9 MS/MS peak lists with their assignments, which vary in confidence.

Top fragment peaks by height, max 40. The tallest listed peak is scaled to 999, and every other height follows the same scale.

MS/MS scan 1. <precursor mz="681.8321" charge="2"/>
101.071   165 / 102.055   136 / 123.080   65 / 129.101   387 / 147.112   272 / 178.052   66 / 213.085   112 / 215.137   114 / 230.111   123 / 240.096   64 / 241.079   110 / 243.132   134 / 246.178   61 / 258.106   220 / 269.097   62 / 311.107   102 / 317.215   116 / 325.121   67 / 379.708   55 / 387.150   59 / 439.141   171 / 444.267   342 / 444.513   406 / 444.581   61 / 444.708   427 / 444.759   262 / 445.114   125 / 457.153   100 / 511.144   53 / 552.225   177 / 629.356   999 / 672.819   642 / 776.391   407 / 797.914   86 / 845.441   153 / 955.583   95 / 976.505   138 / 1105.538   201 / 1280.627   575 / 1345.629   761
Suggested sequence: QEESLM[+15.9949]PSQAVK (99%)
Formula: C56H95N15O22S
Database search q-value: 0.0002
Protein match: EH domain-containing protein 1 (Ehd1, Q9WVK4)
Precursor neutral mass: 1361.650 Da
Peak identities:
a1+	101.071
Imm-E	102.055
y1-H2O+	129.101
y1+	147.112
a2+	230.111
b2-H2O+	240.096
b2-NH3+	241.079
y2+	246.178
b2+	258.106
y3+	317.215
b3+	387.150
b4-NH3+	457.153
y6+	629.356
parent-H2O++	672.819
y7+	776.391
y9+	976.505
y10+	1105.538

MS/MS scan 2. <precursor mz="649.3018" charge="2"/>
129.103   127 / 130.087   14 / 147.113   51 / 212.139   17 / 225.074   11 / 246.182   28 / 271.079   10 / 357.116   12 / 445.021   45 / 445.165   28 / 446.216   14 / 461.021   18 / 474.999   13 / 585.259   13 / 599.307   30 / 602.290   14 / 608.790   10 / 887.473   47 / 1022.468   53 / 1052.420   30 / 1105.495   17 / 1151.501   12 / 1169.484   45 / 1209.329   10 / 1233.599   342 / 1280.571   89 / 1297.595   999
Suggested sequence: KM[+15.9949]DETDASSAVK (90%)
Formula: C51H88N14O23S
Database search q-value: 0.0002
Precursor neutral mass: 1296.589 Da
Peak identities:
y1-H2O+	129.103
y1-NH3+	130.087
y1+	147.113
b2-CH4SO+	212.139
y2+	246.182
y11++	585.259
y10+	1022.468
b10+	1052.420
b11+	1151.501
y11+	1169.484
parent+	1297.595

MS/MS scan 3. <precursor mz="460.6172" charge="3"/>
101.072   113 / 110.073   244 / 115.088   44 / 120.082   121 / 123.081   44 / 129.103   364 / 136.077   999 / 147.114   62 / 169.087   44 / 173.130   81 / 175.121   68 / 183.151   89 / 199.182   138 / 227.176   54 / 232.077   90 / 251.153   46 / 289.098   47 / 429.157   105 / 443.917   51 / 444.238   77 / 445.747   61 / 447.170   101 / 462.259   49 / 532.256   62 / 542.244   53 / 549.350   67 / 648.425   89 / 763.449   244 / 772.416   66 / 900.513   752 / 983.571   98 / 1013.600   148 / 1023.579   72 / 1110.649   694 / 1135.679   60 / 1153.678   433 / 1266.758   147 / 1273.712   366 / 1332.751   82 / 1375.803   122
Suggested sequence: ILGLLDTHLKTR (90%)
Formula: C62H110N18O17
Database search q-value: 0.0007
Protein match: Elongation factor 1-gamma (Eef1g, Q9D8N0)
Precursor neutral mass: 1378.830 Da
Peak identities:
Imm-H	110.073
y1+	175.121
a2+	199.182
b2+	227.176
y8+	983.571
y10-H2O+	1135.679
y10+	1153.678
y11+	1266.758

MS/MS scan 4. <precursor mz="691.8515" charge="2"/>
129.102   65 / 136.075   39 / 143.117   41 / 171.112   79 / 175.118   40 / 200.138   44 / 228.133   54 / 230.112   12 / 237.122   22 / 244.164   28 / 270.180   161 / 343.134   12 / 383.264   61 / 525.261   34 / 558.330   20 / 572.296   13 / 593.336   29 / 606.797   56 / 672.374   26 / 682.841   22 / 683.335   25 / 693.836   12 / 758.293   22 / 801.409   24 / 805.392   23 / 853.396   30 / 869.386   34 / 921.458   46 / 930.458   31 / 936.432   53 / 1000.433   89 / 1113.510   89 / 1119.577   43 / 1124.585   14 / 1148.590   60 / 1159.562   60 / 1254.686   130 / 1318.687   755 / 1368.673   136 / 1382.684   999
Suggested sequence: AVVLM[+15.9949]GKNTM[+15.9949]MR (40%); alternatively AVVLM[+15.9949]GKNTMM[+15.9949]R (40%); alternatively AVVLMGKNTM[+15.9949]M[+15.9949]R (5%)
These differ only in where the modification sits.
Precursor neutral mass: 1381.688 Da
Peak identities (best match):
a2+	143.117
b2+	171.112
y1+	175.118
b3+	270.180
b4+	383.264
y10++	606.797
parent-H2O++	682.841
parent-NH3++	683.335
y7+	853.396
y8-CH4SO+	936.432
y8+	1000.433
y9+	1113.510
y10-CH4SO+	1148.590
parent+	1382.684

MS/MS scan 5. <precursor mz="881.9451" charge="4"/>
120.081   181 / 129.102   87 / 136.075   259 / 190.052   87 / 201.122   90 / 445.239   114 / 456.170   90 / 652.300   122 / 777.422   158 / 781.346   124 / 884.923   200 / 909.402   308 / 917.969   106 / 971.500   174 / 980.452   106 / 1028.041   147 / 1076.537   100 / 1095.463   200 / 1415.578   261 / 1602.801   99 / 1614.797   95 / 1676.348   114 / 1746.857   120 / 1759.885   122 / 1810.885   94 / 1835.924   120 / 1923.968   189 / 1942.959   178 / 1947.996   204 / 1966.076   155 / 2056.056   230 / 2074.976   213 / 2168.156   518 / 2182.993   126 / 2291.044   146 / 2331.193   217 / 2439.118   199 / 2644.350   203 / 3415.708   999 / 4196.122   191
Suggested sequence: EVKQGEEFEQKIGQPTLLLYVDAGAETM[+15.9949]TQR (90%)
Formula: C153H246N40O53S
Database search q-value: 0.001
Protein match: Adenylate kinase isoenzyme 1 (Ak1, Q9R0Y5)
Precursor neutral mass: 3523.751 Da
Peak identities:
Imm-F	120.081
Imm-Y	136.075
a2+	201.122
y5+	652.300
y6+	781.346
y8+	909.402
b17++	971.500
y9+	980.452
b18++	1028.041
y10+	1095.463
b29-H2O++	1602.801
b16-H2O+	1810.885
b17-H2O+	1923.968
b19+	2168.156
b20+	2331.193

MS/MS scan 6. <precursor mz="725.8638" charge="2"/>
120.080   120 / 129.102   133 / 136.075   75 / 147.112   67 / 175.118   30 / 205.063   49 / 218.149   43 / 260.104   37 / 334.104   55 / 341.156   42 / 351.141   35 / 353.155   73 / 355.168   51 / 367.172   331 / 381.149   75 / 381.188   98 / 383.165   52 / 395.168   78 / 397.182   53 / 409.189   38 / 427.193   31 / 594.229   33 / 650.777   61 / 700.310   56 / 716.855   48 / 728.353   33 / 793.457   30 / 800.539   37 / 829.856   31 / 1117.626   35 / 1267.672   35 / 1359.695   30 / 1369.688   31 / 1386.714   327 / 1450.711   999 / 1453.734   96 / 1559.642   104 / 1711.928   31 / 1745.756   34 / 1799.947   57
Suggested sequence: M[+15.9949]GESDDSILRLAK (90%)
Formula: C59H103N17O23S
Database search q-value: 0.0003
Precursor neutral mass: 1449.713 Da
Peak identities:
y1-H2O+	129.102
y1+	147.112
b2+	205.063
y2+	218.149
b3+	334.104
parent-H2O++	716.855
y7+	800.539
y10+	1117.626
parent+	1450.711

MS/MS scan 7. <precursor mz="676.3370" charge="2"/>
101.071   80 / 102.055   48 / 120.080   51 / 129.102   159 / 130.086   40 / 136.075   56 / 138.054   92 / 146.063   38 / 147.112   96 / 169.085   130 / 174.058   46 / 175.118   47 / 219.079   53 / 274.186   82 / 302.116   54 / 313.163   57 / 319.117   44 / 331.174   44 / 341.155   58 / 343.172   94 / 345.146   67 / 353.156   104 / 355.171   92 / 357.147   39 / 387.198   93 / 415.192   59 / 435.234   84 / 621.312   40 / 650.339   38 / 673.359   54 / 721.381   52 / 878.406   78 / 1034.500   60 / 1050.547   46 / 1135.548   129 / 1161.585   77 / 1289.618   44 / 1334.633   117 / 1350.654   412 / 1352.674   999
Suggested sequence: [+42.0106]-MQSNKAFNLEK (90%)
Formula: C58H94N16O19S
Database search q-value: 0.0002
Protein match: Non-POU domain-containing octamer-binding protein (Nono, Q99K48)
Precursor neutral mass: 1350.659 Da
Peak identities:
Imm-Q	101.071
Imm-E	102.055
Imm-F	120.080
y1-H2O+	129.102
y1-NH3+	130.086
a1+	146.063
y1+	147.112
b1+	174.058
b2+	302.116
y5+	650.339
y6+	721.381
y9+	1050.547
y10-NH3+	1161.585

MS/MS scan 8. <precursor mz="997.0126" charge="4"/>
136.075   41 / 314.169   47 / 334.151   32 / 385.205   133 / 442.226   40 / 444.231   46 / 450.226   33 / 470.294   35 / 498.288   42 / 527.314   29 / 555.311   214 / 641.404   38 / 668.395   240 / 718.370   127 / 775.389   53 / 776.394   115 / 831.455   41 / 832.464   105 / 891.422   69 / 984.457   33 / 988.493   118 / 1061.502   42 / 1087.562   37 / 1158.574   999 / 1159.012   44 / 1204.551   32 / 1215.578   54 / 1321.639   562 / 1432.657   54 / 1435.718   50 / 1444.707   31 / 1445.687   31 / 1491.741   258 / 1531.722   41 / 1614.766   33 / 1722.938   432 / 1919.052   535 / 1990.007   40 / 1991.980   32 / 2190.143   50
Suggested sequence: FVPREEGPYEVEVTYDGVPVPGSPFPLEAVAPTKPSK (60%)
Precursor neutral mass: 3984.021 Da
Peak identities:
Imm-Y	136.075
y3-NH3+	314.169
b17++	984.457
b10+	1204.551
b12+	1432.657
b13+	1531.722
b14-H2O+	1614.766
y17+	1722.938
y19+	1919.052
y22+	2190.143

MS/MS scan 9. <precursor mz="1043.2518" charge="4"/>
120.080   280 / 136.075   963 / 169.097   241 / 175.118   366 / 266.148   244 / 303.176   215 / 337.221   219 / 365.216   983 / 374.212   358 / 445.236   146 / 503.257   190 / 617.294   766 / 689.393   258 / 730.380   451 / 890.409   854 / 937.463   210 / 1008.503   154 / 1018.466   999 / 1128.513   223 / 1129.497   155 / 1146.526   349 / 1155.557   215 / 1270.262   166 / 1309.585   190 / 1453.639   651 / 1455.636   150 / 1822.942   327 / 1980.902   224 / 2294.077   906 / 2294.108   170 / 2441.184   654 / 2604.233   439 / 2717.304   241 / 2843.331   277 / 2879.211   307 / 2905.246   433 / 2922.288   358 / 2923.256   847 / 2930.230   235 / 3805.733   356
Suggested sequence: APPVPGAVSGGSGEVDELFDVKNAFYIGSYQQC[+57.0215]INEAQR (90%)
Formula: C183H277N49O61S
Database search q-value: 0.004
Protein match: Coatomer subunit epsilon (Cope, O89079)
Precursor neutral mass: 4168.978 Da
Peak identities:
Imm-F	120.080
Imm-Y	136.075
b2+	169.097
y1+	175.118
b3+	266.148
y2+	303.176
a4+	337.221
b4+	365.216
y3+	374.212
y4+	503.257
y5+	617.294
b8+	689.393
y6+	730.380
y7+	890.409
y8+	1018.466
y9-H2O+	1128.513
y9-NH3+	1129.497
y9+	1146.526
y10+	1309.585
y12+	1453.639
b24+	2294.108
b25+	2441.184
b26+	2604.233
b27+	2717.304
y35+	3805.733

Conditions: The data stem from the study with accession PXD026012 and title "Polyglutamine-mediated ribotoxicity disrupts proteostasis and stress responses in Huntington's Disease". Organisms in this study: Homo sapiens and Mus musculus. The study asks how polyglutamine-expanded huntingtin disrupts translation, leading to ribosome pausing, collisions and eIF5A depletion in Huntington's disease models. Proteomics was done on isolated polysomes, including RNase-digested polysomes, and on detergent-resistant aggregate fractions from HD mouse brain and cultured cells. Peptides were produced with trypsin as the protease. Where isotope peaks gave a fragment's charge, it was converted to its singly charged m/z.